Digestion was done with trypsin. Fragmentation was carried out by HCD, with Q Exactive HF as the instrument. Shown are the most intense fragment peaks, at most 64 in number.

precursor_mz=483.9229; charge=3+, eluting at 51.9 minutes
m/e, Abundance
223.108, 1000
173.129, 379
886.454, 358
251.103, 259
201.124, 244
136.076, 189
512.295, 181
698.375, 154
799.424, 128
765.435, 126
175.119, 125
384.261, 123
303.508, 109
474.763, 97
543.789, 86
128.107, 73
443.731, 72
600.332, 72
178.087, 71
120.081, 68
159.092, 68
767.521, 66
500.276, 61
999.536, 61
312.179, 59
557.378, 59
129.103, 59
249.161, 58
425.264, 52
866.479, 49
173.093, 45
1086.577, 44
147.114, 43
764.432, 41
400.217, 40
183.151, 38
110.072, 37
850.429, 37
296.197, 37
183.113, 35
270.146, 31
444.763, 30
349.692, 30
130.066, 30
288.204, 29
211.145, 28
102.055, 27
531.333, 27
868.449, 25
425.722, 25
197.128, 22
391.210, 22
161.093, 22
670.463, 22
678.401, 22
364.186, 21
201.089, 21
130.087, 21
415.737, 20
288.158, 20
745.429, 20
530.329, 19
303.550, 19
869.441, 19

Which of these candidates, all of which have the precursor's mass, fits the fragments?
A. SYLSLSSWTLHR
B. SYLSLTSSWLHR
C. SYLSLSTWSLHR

C

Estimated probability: 99%
Fragment annotation: {"175.119": "y1 +R", "312.179": "y2 +H", "425.264": "y3 +L", "512.295": "y4 +S", "698.375": "y5 +W", "349.692": "y5²⁺", "799.424": "y6 +T", "400.217": "y6²⁺", "886.454": "y7 +S", "443.731": "y7²⁺", "999.536": "y8 +L", "500.276": "y8²⁺", "1086.577": "y9 +S", "543.789": "y9²⁺", "600.332": "y10²⁺ +L", "251.103": "b2 +SY", "364.186": "b3 +L", "391.210": "y6-H2O²⁺", "868.449": "y7-H2O", "223.108": "a2", "173.129": "internal LS-CO", "183.113": "internal LS-H2O", "201.124": "internal LS", "270.146": "internal SLS-H2O", "288.158": "internal SLS", "110.072": "immonium H", "136.076": "immonium Y", "159.092": "immonium W"}